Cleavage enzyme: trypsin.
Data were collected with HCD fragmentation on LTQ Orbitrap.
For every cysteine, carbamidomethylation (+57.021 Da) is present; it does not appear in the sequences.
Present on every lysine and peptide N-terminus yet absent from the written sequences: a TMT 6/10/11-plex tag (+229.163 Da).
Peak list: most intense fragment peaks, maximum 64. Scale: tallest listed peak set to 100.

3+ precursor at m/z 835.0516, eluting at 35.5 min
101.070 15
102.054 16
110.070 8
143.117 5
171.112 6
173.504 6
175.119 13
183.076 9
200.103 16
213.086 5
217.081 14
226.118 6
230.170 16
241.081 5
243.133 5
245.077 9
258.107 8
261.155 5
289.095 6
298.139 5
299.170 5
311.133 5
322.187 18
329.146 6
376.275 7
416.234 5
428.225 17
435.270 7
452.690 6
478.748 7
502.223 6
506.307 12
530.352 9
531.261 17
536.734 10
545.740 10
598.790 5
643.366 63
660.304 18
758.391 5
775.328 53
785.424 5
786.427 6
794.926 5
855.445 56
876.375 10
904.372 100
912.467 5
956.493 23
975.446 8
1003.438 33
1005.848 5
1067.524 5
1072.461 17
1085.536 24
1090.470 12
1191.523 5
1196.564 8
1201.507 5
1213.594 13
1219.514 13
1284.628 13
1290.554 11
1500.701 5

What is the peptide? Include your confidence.
1. GEDEDEVSEAQETPDHAIFR (prob. 99%)

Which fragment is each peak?
175.119 (y1) | 322.187 (y2) | 435.270 (y3) | 506.307 (y4) | 643.366 (y5) | 758.391 (y6) | 855.445 (y7) | 428.225 (y7 2+) | 956.493 (y8) | 478.748 (y8 2+) | 1085.536 (y9) | 1213.594 (y10) | 1284.628 (y11) | 1500.701 (y13) | 416.234 (b2) | 531.261 (b3) | 660.304 (b4) | 775.328 (b5) | 904.372 (b6) | 1003.438 (b7) | 1090.470 (b8) | 1219.514 (b9) | 1290.554 (b10) | 1067.524 (y9-H2O) | 1196.564 (y10-NH3) | 598.790 (y10-NH3 2+) | 1072.461 (b8-H2O) | 1201.507 (b9-H2O) | 876.375 (a6) | 975.446 (a7) | 1191.523 (a9) | 200.103 (internal AQ) | 213.086 (internal PD) | 217.081 (internal SE) | 245.077 (internal ED) | 258.107 (internal QE) | 311.133 (internal EAQ-H2O) | 329.146 (internal EAQ) | 101.070 (immonium Q) | 102.054 (immonium E) | 110.070 (immonium H) | 230.170 (intact tag)

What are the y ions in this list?
y1, y2, y3, y4, y5, y6, y7, y8, y9, y10, y11 and y13.

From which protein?
Adipocyte enhancer-binding protein 1 (AEBP1, Q8IUX7), residues 794 to 813.